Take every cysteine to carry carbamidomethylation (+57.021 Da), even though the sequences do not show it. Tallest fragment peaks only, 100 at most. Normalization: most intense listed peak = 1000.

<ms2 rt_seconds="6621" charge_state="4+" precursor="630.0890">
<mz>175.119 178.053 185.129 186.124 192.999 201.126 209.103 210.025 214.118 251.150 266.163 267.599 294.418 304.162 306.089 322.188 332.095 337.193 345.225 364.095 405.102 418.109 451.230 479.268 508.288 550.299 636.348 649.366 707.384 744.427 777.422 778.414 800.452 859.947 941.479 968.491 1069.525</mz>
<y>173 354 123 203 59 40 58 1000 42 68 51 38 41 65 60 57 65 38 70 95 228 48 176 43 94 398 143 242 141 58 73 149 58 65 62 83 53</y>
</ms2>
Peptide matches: {"NVHKAHLPTRPLPDYEVVFER": "99%"}
PTMs: none; Elemental formula: C115H177N33O31; Theoretical neutral mass: 2516.3288 Da; Explained intensity: 26%; Backbone bonds with an ion: 9 of 20; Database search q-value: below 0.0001; From protein: Enoyl-CoA hydratase/isomerase domain-containing protein (LtaPh_3633800, A0A640KUU3); Precursor neutral mass: 2516.327 Da
Peak identities:
- 175.12: y1
- 186.12: a2
- 214.12: b2
- 304.16: y2
- 322.19: internal-AHL
- 451.23: y3
- 479.27: b4
- 649.37: y5
- 778.41: y6
- 800.45: b7
- 941.48: y7
Probable second peptide in the scan: ALLHATHLYHDAHANFAQYGLR [z=4] - b2 185.13, y3 345.23, y4 508.29, y5 636.35, y6 707.38, y8 968.49

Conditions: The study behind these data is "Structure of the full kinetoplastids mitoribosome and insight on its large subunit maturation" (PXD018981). The study covers Leishmania tarentolae and Trypanosoma cruzi cruzi. Enzymatic digestion was performed using trypsin. The mass spectrometer used for acquisition was Q Exactive.